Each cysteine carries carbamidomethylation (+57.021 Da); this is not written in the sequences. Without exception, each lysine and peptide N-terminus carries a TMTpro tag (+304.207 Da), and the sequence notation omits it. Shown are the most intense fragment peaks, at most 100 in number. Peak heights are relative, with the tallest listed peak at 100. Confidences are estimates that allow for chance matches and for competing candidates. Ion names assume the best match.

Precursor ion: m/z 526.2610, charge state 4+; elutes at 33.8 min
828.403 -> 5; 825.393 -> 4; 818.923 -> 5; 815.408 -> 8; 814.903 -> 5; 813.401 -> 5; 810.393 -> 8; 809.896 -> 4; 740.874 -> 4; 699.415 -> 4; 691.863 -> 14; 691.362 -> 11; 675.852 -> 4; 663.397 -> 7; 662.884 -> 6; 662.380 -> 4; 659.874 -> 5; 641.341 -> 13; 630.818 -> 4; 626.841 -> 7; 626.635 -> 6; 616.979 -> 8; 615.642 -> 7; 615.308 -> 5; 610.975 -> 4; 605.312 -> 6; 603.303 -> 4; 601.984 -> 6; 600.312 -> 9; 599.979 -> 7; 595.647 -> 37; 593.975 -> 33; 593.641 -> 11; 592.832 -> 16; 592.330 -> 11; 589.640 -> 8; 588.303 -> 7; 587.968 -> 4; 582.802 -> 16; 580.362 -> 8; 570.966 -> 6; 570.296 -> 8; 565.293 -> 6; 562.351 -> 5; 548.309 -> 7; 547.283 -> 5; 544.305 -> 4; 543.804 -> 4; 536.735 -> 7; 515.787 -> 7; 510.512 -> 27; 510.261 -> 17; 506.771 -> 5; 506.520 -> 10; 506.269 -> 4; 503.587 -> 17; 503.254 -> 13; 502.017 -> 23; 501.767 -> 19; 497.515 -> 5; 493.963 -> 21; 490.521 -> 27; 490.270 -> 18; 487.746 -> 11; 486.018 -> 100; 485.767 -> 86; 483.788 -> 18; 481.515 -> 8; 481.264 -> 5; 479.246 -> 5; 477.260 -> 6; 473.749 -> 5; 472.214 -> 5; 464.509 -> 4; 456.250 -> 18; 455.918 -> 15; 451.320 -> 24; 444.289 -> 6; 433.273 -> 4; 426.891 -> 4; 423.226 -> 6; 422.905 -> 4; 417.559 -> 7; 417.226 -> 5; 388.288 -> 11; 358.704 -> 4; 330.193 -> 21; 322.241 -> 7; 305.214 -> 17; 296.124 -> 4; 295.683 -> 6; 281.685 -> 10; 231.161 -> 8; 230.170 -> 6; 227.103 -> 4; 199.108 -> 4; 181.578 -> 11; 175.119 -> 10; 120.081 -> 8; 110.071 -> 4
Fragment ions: 451.320 = y1 +K; 580.362 = y2 +E; 515.787 = y5^2 +FRM[+15.9949]; 231.161 = b1^2 +R; 295.683 = b2^2 +E; 472.214 = b5^2 +S[+79.9663]GE; 536.735 = b6^2 +E; 562.351 = y2-18; 663.397 = y3-64; 483.788 = y5-64^2; 330.193 = b3-98^2; 358.704 = b4-98^2; 423.226 = b5-98^2; 487.746 = b6-98^2; 501.767 = precursor-98^4; 510.261 = precursor-64^4; 120.081 = F immonium; 305.214 = whole tag; 502.017 = precursor-98^4 13C; 510.512 = precursor-64^4 13C
Sequences that fit:
1. RES[+79.9663]GEEFRM[+15.9949]EK (0.90)
Modifications: phosphorylation on S3 and oxidation on M9 | Calculated mass: 2101.0161 Da | Cleavages seen: 6 of 10 | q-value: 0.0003 | Protein: Alpha-2-macroglobulin receptor-associated protein (Lrpap1, P55302) | Protein positions: 51-61 | Taxon: Mus musculus | Order not shown by the fragments: S3-E5, F7-M9

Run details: Sample from Mus musculus. The digestion used trypsin. Fragmentation was carried out by HCD, with Orbitrap Eclipse as the instrument.